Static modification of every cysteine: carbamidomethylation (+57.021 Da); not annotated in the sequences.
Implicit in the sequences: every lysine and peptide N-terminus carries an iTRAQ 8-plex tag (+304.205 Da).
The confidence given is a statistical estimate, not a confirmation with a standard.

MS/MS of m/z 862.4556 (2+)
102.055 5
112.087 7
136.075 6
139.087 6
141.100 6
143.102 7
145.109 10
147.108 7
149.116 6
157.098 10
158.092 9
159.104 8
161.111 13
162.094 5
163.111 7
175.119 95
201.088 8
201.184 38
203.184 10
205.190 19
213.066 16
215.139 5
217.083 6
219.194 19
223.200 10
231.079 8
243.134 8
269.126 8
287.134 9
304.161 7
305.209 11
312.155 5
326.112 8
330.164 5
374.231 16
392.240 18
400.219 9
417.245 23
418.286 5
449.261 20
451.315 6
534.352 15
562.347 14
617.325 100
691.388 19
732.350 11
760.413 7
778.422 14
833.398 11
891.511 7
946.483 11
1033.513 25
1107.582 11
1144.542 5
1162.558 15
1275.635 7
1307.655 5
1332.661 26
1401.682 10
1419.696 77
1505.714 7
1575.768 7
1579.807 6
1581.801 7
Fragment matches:
175.119  y_1 +R
304.161  y_2 +E
417.245  y_3 +L
617.325  y_5 +AE
732.350  y_6 +D
833.398  y_7 +T
946.483  y_8 +L
1033.513  y_9 +S
1162.558  y_10 +Q(+0.98)
1275.635  y_11 +L
1332.661  y_12 +G
392.240  b_1 +S
449.261  b_2 +G
562.347  b_3 +L
691.388  b_4 +Q(+0.98)
778.422  b_5 +S
891.511  b_6 +L
1107.582  b_8 +TD
1307.655  b_10 +AE
158.092  y_1-NH3
287.134  y_2-NH3
400.219  y_3-NH3
1144.542  y_10-H2O
760.413  b_5-H2O
534.352  a_3
201.088  AE internal
215.139  LT internal
217.083  Q(+0.98)S internal
243.134  LQ(+0.98) internal
312.155  LQ(+0.98)S-H2O internal
330.164  LQ(+0.98)S internal
102.055  imm E
112.087  imm R-NH3
Plausible peptides:
* SGLQ(+0.98)SLTDAELER, probability 99%
Modifications: deamidation on Q4
Molecular formula: C65[13C]7H122N19[15N]O28
Cleavages seen: 11 of 12
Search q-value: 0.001
Source protein: 2-oxo-4-hydroxy-4-carboxy-5-ureidoimidazoline decarboxylase (PTTT1_LOCUS35469, A0A8J9T0Z6)
Protein positions: 100-112
Measured neutral mass: 1722.897 Da
Residues whose order the peaks leave open: A9-E10

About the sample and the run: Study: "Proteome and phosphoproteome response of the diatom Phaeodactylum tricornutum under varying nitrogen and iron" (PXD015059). Sample origin: Phaeodactylum tricornutum. Digestion: trypsin. Mass spectrometer: LTQ Orbitrap Velos.